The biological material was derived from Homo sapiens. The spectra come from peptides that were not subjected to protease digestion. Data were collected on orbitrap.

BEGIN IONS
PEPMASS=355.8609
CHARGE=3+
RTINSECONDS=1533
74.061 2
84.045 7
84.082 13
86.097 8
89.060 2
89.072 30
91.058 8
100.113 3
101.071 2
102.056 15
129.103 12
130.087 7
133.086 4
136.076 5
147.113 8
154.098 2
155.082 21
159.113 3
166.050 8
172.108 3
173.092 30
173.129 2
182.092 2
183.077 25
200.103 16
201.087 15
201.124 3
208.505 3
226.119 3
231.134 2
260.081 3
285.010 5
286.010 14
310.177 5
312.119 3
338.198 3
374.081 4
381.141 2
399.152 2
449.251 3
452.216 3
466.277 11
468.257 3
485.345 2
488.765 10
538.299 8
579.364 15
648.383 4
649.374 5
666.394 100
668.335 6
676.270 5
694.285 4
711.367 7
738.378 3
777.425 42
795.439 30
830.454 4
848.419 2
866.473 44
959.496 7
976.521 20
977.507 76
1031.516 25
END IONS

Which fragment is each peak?
y1 +K	147.113
y1++	74.061
y2 +Y	310.177
y3 +R	466.277
y4 +L	579.364
y5 +S	666.394
y6 +E	795.439
y7 +A	866.473
b2 +AQ	200.103
y1-H2O	129.103
y1-NH3	130.087
y3-NH3	449.251
y5-H2O	648.383
y5-NH3	649.374
y6-H2O	777.425
y8-H2O	976.521
y8-NH3	977.507
y8-H2O++	488.765
b2-H2O	182.092
b2-NH3	183.077
a2	172.108
int. AE-CO	173.092
int. SL-CO	173.129
int. AE	201.087
int. SL	201.124
imm(E-H2O)	84.045
imm(K-NH3)	84.082
imm(L/I)	86.097
imm(Q)	101.071
imm(E)	102.056
imm(Y)	136.076

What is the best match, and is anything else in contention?
AQAESLRYK (confident, 99%)

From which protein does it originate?
Small ribosomal subunit protein uS3 (RPS3, P23396), residues 100 to 108.

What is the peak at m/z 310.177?
m/z 310.177 = y2; the last 2 residues (YK), charge 1+.